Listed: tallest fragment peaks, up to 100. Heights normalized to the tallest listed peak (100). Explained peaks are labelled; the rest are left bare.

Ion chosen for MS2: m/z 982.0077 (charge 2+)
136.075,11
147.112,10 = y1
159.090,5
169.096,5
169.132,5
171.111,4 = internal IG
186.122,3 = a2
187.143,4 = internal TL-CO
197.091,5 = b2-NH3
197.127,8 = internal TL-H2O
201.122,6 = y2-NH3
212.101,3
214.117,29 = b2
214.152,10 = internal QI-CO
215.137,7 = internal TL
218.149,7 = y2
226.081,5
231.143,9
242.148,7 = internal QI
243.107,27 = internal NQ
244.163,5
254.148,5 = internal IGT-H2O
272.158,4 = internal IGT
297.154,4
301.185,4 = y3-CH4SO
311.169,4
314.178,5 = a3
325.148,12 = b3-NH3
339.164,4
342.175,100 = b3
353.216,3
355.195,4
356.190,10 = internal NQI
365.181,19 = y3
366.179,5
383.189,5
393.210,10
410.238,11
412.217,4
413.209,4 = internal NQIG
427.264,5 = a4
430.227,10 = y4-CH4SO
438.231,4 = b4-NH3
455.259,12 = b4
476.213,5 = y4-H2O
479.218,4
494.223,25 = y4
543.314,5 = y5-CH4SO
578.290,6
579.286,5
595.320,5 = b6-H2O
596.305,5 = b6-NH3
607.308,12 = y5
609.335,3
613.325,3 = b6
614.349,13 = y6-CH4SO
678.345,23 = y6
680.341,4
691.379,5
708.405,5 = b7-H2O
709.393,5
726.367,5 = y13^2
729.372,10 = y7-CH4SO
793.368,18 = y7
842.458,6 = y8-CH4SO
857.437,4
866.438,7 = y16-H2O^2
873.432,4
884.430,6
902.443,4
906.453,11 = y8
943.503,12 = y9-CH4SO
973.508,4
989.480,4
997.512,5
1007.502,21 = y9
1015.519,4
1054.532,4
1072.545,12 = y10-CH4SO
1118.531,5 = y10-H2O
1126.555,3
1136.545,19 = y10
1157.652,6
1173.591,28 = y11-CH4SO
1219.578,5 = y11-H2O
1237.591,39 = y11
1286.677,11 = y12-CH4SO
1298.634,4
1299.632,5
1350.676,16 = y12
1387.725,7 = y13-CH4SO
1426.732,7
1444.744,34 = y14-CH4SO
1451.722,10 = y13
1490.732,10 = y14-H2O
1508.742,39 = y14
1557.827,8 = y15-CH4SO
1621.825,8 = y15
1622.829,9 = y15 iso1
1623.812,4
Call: VNQIGTLTETLDAIEM[Oxidation]AK
Certainty: firm, 99%
Share of listed intensity explained: 79%; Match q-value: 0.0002; Order taken from the database: V1-N2

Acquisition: Digestion: trypsin. The peptide ions were fragmented by HCD; the mass spectrometer was Q Exactive Plus.